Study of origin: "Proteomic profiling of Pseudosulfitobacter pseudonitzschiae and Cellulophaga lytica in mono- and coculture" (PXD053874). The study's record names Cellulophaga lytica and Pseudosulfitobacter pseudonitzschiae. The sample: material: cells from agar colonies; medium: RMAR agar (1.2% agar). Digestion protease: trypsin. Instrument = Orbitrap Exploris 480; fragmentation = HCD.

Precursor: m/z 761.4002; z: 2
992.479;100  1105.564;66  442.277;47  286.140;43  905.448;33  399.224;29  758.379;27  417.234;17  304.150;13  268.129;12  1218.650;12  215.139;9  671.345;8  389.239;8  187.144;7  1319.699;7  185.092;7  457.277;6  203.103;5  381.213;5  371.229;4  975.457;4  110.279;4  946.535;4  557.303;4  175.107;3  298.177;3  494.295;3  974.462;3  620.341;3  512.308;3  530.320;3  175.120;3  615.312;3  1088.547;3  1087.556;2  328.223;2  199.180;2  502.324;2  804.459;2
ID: TTTIISFSNDPVAR [secure]
Monoisotopic mass: 1520.7835 Da
Share of listed intensity explained: 90%
Backbone bonds with an ion: 10 of 13
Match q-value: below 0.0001
Protein match: ornithine aminotransferase (Celly_0230, F0RH27)
Residues: 150-163
Species: Cellulophaga lytica
Residues whose order the peaks leave open: P11-A13
Annotation:
y1+ 175.120
y4+ 442.277
y5+ 557.303
y6+ 671.345
y7+ 758.379
y8+ 905.448
y9+ 992.479
y10+ 1105.564
y11+ 1218.650
y12+ 1319.699
b2+ 203.103
b3+ 304.150
b4+ 417.234
b5+ 530.320
y9-H2O+ 974.462
y9-NH3+ 975.457
y10-H2O+ 1087.556
y10-NH3+ 1088.547
b2-H2O+ 185.092
b3-H2O+ 286.140
b4-H2O+ 399.224
b5-H2O+ 512.308
a2+ 175.107
a4+ 389.239
a5+ 502.324
internal TI-CO 187.144
internal TI 215.139
internal TII 328.223